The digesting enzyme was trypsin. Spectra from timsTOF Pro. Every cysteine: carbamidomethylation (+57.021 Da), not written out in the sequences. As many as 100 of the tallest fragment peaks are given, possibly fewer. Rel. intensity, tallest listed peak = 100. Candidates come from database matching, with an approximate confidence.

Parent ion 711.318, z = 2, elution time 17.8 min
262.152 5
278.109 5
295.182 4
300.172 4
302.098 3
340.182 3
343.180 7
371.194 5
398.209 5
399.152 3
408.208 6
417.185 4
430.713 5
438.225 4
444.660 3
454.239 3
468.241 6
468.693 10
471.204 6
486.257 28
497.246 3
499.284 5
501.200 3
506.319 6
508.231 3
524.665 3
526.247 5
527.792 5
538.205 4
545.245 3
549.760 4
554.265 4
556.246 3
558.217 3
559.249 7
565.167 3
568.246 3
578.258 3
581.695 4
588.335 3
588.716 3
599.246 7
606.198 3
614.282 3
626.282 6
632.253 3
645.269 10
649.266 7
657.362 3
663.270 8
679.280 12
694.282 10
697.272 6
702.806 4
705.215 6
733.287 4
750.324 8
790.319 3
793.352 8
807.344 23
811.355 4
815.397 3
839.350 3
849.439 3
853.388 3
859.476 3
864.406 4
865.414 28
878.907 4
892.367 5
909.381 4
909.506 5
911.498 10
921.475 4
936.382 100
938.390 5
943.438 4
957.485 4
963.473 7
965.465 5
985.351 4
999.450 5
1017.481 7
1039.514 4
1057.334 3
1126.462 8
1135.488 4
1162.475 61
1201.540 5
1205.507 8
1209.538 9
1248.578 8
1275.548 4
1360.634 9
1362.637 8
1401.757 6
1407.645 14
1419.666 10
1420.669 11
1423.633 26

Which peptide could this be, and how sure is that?
REFMDAGEPEIGA
Certainty: confident
Close rivals: -

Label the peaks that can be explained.
- 340.182: internal PEI
- 371.194: y4-H2O
- 468.241: y5-H2O
- 468.693: b8++
- 486.257: y5
- 679.280: b5
- 702.806: precursor-NH3++
- 733.287: b6-NH3
- 750.324: b6
- 790.319: b7-NH3
- 807.344: b7
- 936.382: b8
- 1162.475: b10
- 1275.548: b11